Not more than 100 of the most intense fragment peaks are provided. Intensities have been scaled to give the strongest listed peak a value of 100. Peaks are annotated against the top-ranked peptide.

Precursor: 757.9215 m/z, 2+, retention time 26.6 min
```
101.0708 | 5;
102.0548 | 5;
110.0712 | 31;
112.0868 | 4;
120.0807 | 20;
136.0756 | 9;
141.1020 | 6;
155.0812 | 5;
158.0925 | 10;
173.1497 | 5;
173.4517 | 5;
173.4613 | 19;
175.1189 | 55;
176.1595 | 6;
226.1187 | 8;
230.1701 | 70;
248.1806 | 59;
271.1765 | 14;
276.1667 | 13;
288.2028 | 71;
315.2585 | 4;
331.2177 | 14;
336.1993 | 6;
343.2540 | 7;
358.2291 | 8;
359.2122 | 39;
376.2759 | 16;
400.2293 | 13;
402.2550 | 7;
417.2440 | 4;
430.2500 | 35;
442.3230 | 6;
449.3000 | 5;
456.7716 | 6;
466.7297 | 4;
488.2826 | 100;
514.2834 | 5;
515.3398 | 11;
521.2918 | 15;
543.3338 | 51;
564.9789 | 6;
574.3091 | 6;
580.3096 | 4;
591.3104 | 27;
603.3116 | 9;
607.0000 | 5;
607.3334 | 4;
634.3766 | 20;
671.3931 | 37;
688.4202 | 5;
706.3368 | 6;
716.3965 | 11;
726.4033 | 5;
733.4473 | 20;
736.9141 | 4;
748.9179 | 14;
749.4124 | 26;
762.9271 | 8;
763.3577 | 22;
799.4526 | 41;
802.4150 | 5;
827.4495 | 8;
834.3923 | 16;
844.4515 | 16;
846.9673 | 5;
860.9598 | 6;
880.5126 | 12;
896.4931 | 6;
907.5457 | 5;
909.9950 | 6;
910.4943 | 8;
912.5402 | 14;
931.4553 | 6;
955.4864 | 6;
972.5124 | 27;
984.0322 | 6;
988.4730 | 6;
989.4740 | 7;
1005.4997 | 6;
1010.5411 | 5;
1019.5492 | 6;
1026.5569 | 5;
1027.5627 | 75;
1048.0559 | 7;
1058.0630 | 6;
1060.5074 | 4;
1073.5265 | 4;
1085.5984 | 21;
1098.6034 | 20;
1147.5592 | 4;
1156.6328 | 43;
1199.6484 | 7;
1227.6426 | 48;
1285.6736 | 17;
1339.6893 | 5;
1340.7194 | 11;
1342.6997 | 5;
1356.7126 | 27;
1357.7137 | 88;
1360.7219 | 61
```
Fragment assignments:
| m/z | ion |
|---|---|
| 101.07 | imm Q |
| 102.05 | imm E |
| 112.09 | imm R-NH3 |
| 158.09 | y1-NH3+ |
| 175.12 | y1+ |
| 230.17 | intact tag |
| 271.18 | y2-NH3+ |
| 288.20 | y2+ |
| 331.22 | a1+ |
| 359.21 | b1+ |
| 402.26 | a2+ |
| 417.24 | y3+ |
| 430.25 | b2+ |
| 488.28 | y4+ |
| 515.34 | a3+ |
| 543.33 | b3+ |
| 603.31 | y5+ |
| 671.39 | b4+ |
| 716.40 | y6+ |
| 748.92 | precursor-H2O++ |
| 749.41 | precursor-NH3++ |
| 799.45 | b5+ |
| 844.45 | y7+ |
| 912.54 | b6+ |
| 955.49 | y8-NH3+ |
| 972.51 | y8+ |
| 1010.54 | b7-NH3+ |
| 1027.56 | b7+ |
| 1085.60 | y9+ |
| 1098.60 | b8+ |
| 1156.63 | y10+ |
| 1199.65 | a9+ |
| 1227.64 | b9+ |
| 1340.72 | b10+ |
Plausible peptides:
- [+229.1629]-EAIQQLDAELR - 99%
Chemical formula: C62[13C]4H112N17[15N]O22 | Calculated monoisotopic mass: 1513.8303 Da | Bond coverage: 10 of 10 | Protein match: Neurofilament heavy polypeptide (NEFH, P12036) | Position in protein: 362-372 | Organism: Homo sapiens | Residues whose order the peaks leave open: none

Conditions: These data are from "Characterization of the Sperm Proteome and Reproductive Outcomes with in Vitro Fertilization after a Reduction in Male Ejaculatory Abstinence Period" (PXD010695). Sample origin: Homo sapiens. The enzyme used for digestion was trypsin. Instrument: Orbitrap Fusion; fragmentation: HCD.